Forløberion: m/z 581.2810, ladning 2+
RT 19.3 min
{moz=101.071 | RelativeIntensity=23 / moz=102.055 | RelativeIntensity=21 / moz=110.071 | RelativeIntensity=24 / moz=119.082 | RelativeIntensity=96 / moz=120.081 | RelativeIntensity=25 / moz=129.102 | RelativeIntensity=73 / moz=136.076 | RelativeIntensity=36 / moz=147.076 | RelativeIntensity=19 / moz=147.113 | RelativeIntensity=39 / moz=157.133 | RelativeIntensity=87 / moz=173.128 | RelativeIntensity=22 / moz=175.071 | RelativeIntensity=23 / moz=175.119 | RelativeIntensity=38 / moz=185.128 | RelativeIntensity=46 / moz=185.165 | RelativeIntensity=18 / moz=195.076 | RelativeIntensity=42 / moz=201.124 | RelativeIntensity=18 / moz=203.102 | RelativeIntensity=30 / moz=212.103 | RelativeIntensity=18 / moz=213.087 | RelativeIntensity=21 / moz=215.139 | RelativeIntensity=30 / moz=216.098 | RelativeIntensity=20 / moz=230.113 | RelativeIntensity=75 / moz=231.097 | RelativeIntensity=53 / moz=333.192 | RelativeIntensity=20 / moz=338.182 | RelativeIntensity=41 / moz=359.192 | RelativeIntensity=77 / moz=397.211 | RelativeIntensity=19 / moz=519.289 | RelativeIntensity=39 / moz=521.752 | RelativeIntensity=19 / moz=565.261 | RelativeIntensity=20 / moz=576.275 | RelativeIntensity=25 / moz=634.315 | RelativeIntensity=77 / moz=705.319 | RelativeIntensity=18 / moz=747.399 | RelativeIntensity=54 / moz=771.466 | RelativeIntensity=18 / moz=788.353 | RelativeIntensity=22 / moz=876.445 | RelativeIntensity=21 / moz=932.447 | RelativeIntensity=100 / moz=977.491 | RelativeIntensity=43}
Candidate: TQGGLEDQWK
Reliability: 99%
Modifications: none | Chemical formula: C50H76N14O18 | Calculated mass: 1160.5462 Da | Explained intensity: 30%
Explained peaks:
Imm-Q 101.07
Imm-E 102.06
y1-H2O 129.10
y1 147.11
b2-H2O 212.10
b2-NH3 213.09
b2 230.11
y2 333.19
y9-H2O^2 521.75
y4 576.28
y5 705.32
y8 932.45

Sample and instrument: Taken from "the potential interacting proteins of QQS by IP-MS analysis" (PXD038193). The material is from Arabidopsis thaliana. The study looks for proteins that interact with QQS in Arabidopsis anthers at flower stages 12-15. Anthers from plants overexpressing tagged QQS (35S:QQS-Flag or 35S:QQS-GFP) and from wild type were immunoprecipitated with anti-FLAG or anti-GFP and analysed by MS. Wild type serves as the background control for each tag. Protein cleavage by trypsin. MS/MS on LTQ, fragmentation by HCD.